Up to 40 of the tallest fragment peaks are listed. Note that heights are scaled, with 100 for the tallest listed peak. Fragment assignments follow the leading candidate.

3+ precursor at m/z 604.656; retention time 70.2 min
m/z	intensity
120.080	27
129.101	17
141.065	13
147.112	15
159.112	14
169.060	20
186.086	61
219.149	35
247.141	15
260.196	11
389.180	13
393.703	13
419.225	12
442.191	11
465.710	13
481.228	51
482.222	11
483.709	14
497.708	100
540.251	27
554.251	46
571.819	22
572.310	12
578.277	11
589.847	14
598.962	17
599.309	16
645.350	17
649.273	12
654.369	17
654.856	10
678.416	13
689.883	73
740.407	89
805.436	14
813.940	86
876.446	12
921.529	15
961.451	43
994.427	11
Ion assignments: {"y1 +K": 147.112, "y2 +L": 260.196, "y6": 678.416, "y8 +DK": 921.529, "y10++ +EK": 589.847, "y11++ +E": 654.369, "y12++ +A": 689.883, "y13++ +T": 740.407, "y14++ +F": 813.940, "b2 +AN": 186.086, "y1-H2O": 129.101, "y11-H2O++": 645.350, "y14-NH3++": 805.436, "b2-NH3": 169.060, "int. YALA": 419.225, "Imm-F": 120.080}
Leading candidate: ANFTAEEKDKYALALK
ID confidence: very high, 99%
Modified residues: none | Chemical formula: C82H130N20O26 | Theoretical neutral mass: 1810.9465 Da | Matched intensity: 48% | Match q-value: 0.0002 | Observed mass: 1810.946 Da

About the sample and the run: The proteins were cleaved with trypsin. Acquired with HCD fragmentation.